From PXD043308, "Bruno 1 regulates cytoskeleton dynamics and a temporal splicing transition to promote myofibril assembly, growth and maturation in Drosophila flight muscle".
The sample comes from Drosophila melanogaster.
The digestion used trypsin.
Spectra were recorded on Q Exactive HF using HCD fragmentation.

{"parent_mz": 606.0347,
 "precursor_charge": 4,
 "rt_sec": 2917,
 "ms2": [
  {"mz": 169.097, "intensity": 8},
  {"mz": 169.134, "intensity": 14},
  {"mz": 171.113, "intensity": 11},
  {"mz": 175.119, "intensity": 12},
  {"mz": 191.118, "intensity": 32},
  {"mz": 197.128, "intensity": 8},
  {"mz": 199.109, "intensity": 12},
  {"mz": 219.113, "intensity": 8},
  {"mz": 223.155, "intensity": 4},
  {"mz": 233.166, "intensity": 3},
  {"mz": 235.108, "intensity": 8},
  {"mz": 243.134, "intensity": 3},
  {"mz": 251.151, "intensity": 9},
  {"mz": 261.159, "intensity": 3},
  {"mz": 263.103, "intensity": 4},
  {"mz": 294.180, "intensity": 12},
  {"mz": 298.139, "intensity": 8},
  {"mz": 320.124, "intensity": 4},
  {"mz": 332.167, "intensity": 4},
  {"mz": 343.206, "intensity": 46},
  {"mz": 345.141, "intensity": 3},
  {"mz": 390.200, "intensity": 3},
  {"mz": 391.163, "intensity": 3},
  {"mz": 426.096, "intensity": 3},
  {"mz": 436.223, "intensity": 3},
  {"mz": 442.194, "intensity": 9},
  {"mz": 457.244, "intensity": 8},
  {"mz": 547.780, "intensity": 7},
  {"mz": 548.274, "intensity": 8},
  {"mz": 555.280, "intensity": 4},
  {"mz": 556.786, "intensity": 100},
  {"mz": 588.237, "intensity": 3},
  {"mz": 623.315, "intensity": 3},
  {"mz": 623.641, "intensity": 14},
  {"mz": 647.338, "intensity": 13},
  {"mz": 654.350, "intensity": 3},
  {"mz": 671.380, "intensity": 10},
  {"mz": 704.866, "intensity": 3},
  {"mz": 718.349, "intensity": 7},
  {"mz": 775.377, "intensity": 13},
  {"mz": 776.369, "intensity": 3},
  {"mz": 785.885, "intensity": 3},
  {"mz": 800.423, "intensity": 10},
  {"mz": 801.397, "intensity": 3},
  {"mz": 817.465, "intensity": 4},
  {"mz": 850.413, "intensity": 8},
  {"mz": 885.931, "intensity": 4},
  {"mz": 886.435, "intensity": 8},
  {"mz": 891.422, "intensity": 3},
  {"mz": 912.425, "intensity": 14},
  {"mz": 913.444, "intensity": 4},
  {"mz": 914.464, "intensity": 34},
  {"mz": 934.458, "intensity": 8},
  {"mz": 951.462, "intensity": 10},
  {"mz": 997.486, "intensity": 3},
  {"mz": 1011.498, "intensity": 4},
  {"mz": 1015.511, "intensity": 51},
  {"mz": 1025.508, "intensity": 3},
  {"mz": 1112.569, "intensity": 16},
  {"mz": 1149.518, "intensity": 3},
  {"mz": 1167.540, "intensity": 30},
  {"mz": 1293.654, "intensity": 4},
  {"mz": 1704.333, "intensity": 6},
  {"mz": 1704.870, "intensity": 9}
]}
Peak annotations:
175.119	y(1)
343.206	y(3)
718.349	y(6)
775.377	y(7)
912.425	y(8)
1011.498	y(9)
1293.654	y(11)
647.338	y(11)^2
785.885	y(13)^2
850.413	y(14)^2
885.931	y(15)^2
934.458	y(16)^2
623.315	y(16)^3
219.113	b(2)
391.163	b(4)
191.118	a(2)
298.139	PAE internal
320.124	FGD internal
Best candidate: AFGDYPAEYNPK(+57.02)VHGPYDPAR
Probability correct: 0.75
Lower-ranked matches: none found
Observed mass: 2420.110 Da